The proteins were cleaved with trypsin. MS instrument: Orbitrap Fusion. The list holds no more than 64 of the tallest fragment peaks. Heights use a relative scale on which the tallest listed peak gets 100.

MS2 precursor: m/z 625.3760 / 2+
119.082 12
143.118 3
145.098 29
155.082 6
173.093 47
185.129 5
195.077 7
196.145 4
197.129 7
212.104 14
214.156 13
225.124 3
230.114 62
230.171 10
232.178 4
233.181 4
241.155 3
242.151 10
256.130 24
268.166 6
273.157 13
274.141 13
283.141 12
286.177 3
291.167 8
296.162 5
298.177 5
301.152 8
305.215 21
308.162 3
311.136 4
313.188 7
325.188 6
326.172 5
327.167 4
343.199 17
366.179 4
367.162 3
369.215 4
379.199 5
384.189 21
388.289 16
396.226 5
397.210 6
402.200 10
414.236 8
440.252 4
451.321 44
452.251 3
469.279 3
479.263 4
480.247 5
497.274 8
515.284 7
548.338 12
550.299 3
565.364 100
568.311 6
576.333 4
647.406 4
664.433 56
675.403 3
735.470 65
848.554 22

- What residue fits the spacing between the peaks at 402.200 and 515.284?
  Measured gap 113.084 versus residue mass 113.084: a match to leucine or isoleucine (L/I).

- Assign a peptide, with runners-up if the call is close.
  {"TATQLAVNK[TMTpro]": "99%"}

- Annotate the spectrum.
  451.32 (y1); 565.36 (y2); 664.43 (y3); 735.47 (y4); 848.55 (y5); 173.09 (b2); 274.14 (b3); 402.20 (b4); 515.28 (b5); 548.34 (y2-NH3); 647.41 (y3-NH3); 155.08 (b2-H2O); 256.13 (b3-H2O); 384.19 (b4-H2O); 497.27 (b5-H2O); 568.31 (b6-H2O); 145.10 (a2); 185.13 (LA internal); 212.10 (TQ-H2O internal); 214.16 (QL-CO internal); 230.11 (TQ internal); 242.15 (QL internal); 283.14 (ATQ-H2O internal); 301.15 (ATQ internal); 313.19 (QLA internal); 325.19 (TQL-H2O internal); 343.20 (TQL internal); 414.24 (ATQL internal); 305.22 (intact tag)